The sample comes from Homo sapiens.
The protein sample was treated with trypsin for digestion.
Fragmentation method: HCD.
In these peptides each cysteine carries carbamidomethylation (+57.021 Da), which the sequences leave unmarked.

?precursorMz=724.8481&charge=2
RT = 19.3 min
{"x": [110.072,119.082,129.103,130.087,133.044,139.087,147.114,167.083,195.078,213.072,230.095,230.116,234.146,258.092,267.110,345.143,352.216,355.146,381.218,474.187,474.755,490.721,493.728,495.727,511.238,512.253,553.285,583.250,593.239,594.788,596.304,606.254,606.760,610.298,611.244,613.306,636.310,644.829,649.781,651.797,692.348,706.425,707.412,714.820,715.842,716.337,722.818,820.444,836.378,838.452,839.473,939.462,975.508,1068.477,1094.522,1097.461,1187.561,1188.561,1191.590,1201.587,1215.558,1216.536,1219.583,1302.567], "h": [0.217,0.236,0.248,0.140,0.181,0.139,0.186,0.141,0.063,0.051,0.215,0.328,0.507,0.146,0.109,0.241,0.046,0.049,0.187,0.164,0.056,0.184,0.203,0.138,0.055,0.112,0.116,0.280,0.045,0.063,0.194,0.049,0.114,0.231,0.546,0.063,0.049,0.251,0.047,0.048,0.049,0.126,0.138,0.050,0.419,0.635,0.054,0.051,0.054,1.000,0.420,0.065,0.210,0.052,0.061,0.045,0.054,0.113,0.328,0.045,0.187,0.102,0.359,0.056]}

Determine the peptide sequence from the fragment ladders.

Neutral mass 1447.682 Da (precursor m/z 724.8481, 2+).

y series, C-terminal residue first, counted from water plus a proton (19.018):
y1 147.114: +128.096 = K
y2 234.146: +87.032 = S
y3 381.218: +147.072 = F
y4 512.253: +131.035 = M
y5 613.306: +101.053 = T
y7 838.452: +225.146 = a mass that would fit K + P
y8 975.508: +137.056 = H
y10 1219.583: +244.075 = a mass that would fit D + E, or M(+15.99) + P
The whole peptide (MH+) lies 229.11 above the last y ion, matching a mass that would fit Q + T

b ions, from the N-terminus, starting at a proton (1.007):
b2 230.116: +229.109 = a mass that would fit Q + T
b3 345.143: +115.027 = D
b4 474.187: +129.044 = E
b5 611.244: +137.057 = H
b7 836.378: +225.134 = a mass that would fit K + P
b9 1068.477: +232.099 = a mass that would fit M + T
b10 1215.558: +147.081 = F
Step from the final b ion to the whole peptide (MH+ - H2O): 215.12 = a mass that would fit K + S

Putting the steps together: [229.109 Da]DEH[225.134 Da]TMFSK. This is not a full sequence.

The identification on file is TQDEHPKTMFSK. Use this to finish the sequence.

229.109: TQ, 229.106 by calculation
225.134: PK, 225.148 by calculation
Its calculated mass is 1447.677 Da, and the precursor gives 1447.682.

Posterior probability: 99%
Ion assignments: y7 (838.452), parent-NH3^2 (716.337), b5 (611.244), y2 (234.146), parent-H2O^2 (715.842), y10 (1219.583), b2 (230.116), a5 (583.250), y1-H2O (129.103), b3 (345.143), y10^2 (610.298), imm H (110.072), y8 (975.508), b10 (1215.558), y3 (381.218), y1 (147.114), b4 (474.187), y1-NH3 (130.087), y4 (512.253), int EH (267.110), y5 (613.306), b11 (1302.567), a10 (1187.561), b7 (836.378), b9 (1068.477), y7-H2O (820.444), int PKTMFS (692.348), b11^2 (651.797), b5-H2O (593.239), y10-H2O (1201.587)